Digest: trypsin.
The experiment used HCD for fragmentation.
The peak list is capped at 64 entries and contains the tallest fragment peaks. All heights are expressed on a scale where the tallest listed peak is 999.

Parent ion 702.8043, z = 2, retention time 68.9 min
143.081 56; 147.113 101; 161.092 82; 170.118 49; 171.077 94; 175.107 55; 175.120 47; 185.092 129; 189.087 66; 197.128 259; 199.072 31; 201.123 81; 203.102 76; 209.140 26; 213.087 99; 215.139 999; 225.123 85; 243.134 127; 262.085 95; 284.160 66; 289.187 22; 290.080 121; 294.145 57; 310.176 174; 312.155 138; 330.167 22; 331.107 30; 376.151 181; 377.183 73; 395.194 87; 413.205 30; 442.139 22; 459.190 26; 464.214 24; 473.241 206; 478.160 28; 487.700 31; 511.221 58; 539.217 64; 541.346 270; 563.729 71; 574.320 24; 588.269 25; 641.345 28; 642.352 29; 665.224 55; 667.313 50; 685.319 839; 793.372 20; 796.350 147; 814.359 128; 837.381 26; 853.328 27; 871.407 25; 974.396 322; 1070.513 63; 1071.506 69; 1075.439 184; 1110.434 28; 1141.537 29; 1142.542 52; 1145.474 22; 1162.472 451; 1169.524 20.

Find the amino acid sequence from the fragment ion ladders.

For precursor m/z 702.8043 and charge 2+: neutral mass 1403.594 Da.

y ions, from the C-terminus, starting at water plus a proton (19.018):
y1 147.113: +128.095 = K
y2 310.176: +163.063 = Y
y3 473.241: +163.065 = Y
y4 588.269: +115.028 = D
y5 685.319: +97.050 = P
y6 814.359: +129.040 = E
y7 974.396: +160.037 = C(+57.02)
y8 1075.439: +101.043 = T
y9 1162.472: +87.033 = S
Intact peptide (MH+) less the final y ion: 242.13 = a gap consistent with E + L/I, or K + N

The b series is read from the N-terminus and starts from a proton (1.007):
b2 243.134: +242.127 = a gap consistent with E + L/I, or K + N
b3 330.167: +87.033 = S

Putting the steps together: [242.127]STC[+57.0215]EPDYYK. This is not a full sequence.

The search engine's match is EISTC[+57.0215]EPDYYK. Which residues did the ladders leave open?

Gap 242.127 -> EI (242.127)
The whole peptide comes to 1403.591 Da, against 1403.594 measured.

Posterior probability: 99%
Assignments: 147.113 y1, 310.176 y2, 473.241 y3, 588.269 y4, 685.319 y5, 814.359 y6, 974.396 y7, 487.700 y7++, 1075.439 y8, 1162.472 y9, 243.134 b2, 330.167 b3, 667.313 y5-H2O, 796.350 y6-H2O, 225.123 b2-H2O, 312.155 b3-H2O, 413.205 b4-H2O, 215.139 a2, 161.092 int. ST-CO, 171.077 int. ST-H2O, 185.092 int. PD-CO, 189.087 int. ST, 201.123 int. IS, 213.087 int. PD, 262.085 int. TC[+57.0215], 290.080 int. C[+57.0215]E, 376.151 int. PDY, 478.160 int. STC[+57.0215]E, 539.217 int. PDYY